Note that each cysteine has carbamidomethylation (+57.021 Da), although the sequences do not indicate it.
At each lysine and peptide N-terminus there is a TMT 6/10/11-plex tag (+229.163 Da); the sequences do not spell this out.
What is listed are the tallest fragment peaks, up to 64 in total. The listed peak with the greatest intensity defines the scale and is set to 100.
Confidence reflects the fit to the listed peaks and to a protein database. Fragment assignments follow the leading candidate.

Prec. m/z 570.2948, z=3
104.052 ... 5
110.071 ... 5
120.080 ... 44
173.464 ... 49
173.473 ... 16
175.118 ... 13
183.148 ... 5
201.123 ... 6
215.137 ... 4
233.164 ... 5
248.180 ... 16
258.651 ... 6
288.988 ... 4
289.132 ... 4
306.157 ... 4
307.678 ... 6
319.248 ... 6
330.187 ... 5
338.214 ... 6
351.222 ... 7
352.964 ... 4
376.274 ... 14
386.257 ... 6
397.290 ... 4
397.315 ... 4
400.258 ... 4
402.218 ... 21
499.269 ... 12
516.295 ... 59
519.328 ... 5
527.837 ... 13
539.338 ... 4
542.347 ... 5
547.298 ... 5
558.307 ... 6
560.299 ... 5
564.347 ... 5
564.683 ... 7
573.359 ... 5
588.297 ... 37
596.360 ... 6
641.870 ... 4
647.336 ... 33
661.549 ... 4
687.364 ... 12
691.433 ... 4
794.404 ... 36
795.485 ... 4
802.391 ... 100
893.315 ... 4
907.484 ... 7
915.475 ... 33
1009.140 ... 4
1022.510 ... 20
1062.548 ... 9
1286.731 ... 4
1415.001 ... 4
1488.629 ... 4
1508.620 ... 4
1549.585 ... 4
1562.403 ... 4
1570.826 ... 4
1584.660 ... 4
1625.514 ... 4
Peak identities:
b5: 802.39
y4: 516.30
imm. F: 120.08
b3: 588.30
y6: 794.40
y5: 647.34
b6: 915.48
b2: 402.22
y8: 1022.51
y1: 175.12
b4: 687.36
y4-NH3: 499.27
b7: 1062.55
y7: 907.48
y4(2+): 258.65
a3: 560.30
imm. M: 104.05
y2: 306.16
y2-NH3: 289.13
First choice: GDWVDLFMPLMR
Probability: 99%
Modified residues: only the fixed ones
Theoretical neutral mass: 1707.8680 Da
Precursor error: -3.1 ppm
Share of listed intensity explained: 61%
Cleavages seen: 9 of 11
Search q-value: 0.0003
From protein: Protein kinase domain-containing protein (CTHT_0000840, G0RYW7)
Organism: Chaetomium thermophilum
Order not fixed by the main ion series: G1-D2, P9-L10

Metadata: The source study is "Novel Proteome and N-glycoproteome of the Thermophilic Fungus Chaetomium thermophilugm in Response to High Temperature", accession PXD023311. The sample under study is from Thermochaetoides thermophila. Conditions of this sample: strain: CGMCC 3.17990; material: mycelium; medium: CCM medium; time: 3 days growth; temperature: 30, 50 and 55 °C mixed in one TMT set; fraction: 4. The protein sample was treated with trypsin for digestion. Instrument: Q Exactive Plus, HCD.